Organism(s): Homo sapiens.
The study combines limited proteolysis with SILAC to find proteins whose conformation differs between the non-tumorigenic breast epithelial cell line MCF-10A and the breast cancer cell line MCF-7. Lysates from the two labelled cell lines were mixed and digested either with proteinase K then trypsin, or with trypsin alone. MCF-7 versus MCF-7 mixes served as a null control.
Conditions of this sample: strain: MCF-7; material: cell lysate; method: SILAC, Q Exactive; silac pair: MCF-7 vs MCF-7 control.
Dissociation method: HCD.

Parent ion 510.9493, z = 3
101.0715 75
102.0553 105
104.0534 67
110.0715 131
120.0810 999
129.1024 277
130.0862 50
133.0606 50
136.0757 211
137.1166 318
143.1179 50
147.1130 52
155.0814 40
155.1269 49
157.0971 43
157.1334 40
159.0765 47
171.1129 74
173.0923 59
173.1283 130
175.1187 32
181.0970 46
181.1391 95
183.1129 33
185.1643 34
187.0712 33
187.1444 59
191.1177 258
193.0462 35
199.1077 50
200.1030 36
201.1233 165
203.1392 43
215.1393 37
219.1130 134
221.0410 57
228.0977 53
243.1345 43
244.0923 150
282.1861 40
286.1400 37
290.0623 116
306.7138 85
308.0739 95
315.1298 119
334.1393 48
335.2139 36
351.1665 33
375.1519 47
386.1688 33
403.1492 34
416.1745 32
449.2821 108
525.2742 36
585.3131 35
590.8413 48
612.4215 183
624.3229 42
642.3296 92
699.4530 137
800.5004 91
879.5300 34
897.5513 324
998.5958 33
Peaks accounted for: 147.1130 is y1 +K, 612.4215 is y5, 306.7138 is y5++, 699.4530 is y6 +S, 800.5004 is y7 +T, 897.5513 is y8 +P, 449.2821 is y8++, 998.5958 is y9 +T, 219.1130 is b2 +FA, 334.1393 is b3 +D, 129.1024 is y1-H2O, 130.0862 is y1-NH3, 590.8413 is y11-NH3++, 191.1177 is a2, 155.0814 is internal AT-H2O, 159.0765 is internal AD-CO, 171.1129 is internal TP-CO, 173.0923 is internal AT, 181.0970 is internal TP-H2O, 187.0712 is internal AD, 199.1077 is internal TP, 200.1030 is internal QA, 244.0923 is internal DQ, 286.1400 is internal PTS, 315.1298 is internal ADQ, 386.1688 is internal ADQA, 101.0715 is immonium Q, 120.0810 is immonium F
Putative peptide: FADQATPTSPIRVK (confidence 99%)
PTMs: none; Formula: C68H111N19O21; Calculated mass: 1529.8202 Da; Explained intensity: 59%; Source protein: Filamin-A (FLNA, P21333); Protein's organism: Homo sapiens; Stretches of unproven order: F1-A2, Q4-A5, P10-V13